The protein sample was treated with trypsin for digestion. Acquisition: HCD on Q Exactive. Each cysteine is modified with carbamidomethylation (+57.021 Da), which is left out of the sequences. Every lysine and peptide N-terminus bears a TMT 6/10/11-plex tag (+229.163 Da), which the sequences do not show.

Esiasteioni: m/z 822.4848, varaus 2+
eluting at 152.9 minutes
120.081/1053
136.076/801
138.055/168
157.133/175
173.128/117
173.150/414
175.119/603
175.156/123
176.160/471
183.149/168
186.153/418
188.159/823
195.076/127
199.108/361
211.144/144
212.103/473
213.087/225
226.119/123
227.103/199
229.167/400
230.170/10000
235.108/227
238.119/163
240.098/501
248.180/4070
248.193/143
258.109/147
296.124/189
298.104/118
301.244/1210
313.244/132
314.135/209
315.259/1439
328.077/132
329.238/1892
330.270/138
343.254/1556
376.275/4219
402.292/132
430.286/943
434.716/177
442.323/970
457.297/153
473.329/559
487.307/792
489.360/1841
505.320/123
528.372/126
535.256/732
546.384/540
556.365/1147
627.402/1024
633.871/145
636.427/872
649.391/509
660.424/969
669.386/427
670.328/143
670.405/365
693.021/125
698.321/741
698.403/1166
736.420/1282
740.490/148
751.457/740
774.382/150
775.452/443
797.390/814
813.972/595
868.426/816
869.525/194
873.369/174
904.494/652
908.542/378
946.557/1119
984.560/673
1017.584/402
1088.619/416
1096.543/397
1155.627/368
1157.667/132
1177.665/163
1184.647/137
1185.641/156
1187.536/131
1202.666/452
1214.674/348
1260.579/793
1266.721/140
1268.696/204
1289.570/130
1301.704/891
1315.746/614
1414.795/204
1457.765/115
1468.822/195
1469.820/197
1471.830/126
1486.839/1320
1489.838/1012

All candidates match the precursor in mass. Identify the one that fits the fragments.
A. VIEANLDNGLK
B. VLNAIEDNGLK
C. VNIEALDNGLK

B = VLNAIEDNGLK. Matches (b and y ions) = 13 for A, 19 for B and 13 for C.

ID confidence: 90%
Interpreted peaks: cleaved tag = 230.170; y1 = 376.275; b1 = 329.238; y2 = 489.360; a1 = 301.244; b3 = 556.365; b4 = 627.402; b2 = 442.323; y4 = 660.424; b7 = 984.560; y6 = 904.494; y10 = 1315.746; precursor-NH3^2+ = 813.972; y3 = 546.384; y9 = 1202.666; y5 = 775.452; y8 = 1088.619; y7 = 1017.584; b9 = 1155.627; b10 = 1268.696; b6 = 869.525; y9-NH3 = 1185.641; b5 = 740.490; y9-H2O = 1184.647; a3 = 528.372